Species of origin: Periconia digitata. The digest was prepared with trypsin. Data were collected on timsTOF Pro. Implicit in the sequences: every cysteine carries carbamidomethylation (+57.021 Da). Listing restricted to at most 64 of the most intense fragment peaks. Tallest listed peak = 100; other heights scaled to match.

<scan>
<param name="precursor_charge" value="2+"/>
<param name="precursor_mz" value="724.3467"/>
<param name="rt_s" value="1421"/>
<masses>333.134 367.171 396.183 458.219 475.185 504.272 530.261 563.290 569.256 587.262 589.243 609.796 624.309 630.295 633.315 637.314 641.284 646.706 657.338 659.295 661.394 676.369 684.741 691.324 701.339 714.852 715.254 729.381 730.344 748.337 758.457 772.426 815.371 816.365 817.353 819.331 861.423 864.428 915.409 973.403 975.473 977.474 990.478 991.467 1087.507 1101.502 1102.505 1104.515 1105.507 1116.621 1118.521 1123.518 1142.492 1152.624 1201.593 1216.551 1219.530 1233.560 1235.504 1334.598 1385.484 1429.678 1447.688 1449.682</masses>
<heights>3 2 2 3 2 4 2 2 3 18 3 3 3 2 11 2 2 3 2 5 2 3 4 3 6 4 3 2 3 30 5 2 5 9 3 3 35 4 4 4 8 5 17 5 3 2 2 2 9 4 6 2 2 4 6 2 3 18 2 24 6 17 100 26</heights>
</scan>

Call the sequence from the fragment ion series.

Precursor m/z 724.3467, charge 2+, neutral mass 1446.679 Da.

Here is the y series, read from the C-terminus and starting from water plus a proton (19.018):
y(n) 504.272: +485.254 = a gap that this step does not resolve
y(n) 633.315: +129.043 = E
y(n) 748.337: +115.022 = D
y(n) 861.423: +113.086 = L/I
y(n) 990.478: +129.055 = E
y(n) 1118.521: +128.043 = Q
y(n) 1233.560: +115.039 = D
y(n) 1334.598: +101.038 = T
Interval from the last y ion to the full peptide (MH+): 113.09 = L/I

Here is the b series, read from the N-terminus and starting from a proton (1.007):
b(n) 458.219: +457.212 = a gap that this step does not resolve
b(n) 587.262: +129.043 = E
b(n) 815.371: +228.109 = a gap that fits D + L/I, or E + V, or M + P (order open)

Partial sequence: LTDQELDE[485.254 Da]. I and L are not distinguished.

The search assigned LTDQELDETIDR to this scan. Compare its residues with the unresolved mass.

The gap of 485.254 is TIDR, calculated 485.260.
Calculated mass 1446.684 Da; observed 1446.679 Da.

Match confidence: 0.99
Peak assignments: [(458.219, "b4"), (504.272, "y4"), (569.256, "b5-H2O"), (587.262, "b5"), (633.315, "y5"), (659.295, "y11-NH3++"), (748.337, "y6"), (815.371, "b7"), (861.423, "y7"), (990.478, "y8"), (1101.502, "y9-NH3"), (1102.505, "y9-NH3 isotope"), (1118.521, "y9"), (1233.560, "y10"), (1334.598, "y11"), (1447.688, "precursor")]